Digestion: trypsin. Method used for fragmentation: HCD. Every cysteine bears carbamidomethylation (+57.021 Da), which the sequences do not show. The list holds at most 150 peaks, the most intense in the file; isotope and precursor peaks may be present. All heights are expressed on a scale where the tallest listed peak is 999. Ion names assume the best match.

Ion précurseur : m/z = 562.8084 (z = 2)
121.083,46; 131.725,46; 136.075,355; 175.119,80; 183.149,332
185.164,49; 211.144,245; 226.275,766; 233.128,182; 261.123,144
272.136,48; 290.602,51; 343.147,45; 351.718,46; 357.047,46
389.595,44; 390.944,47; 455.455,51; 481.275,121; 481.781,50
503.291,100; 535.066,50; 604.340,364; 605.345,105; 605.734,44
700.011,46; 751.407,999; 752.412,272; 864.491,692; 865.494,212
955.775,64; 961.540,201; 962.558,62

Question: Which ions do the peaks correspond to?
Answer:
| m/z | ion |
|---|---|
| 136.075 | imm(Y) |
| 175.119 | y1 |
| 183.149 | internal-PL-CO |
| 211.144 | internal-PL |
| 233.128 | a2 |
| 261.123 | b2 |
| 272.136 | y2-NH3 |
| 481.275 | y8++ |
| 481.781 | y8++ iso1 |
| 503.291 | y4 |
| 604.340 | y5 |
| 605.345 | y5 iso1 |
| 751.407 | y6 |
| 752.412 | y6 iso1 |
| 864.491 | y7 |
| 865.494 | y7 iso1 |
| 961.540 | y8 |

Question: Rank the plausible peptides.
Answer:
  YPLFTTINR: 99%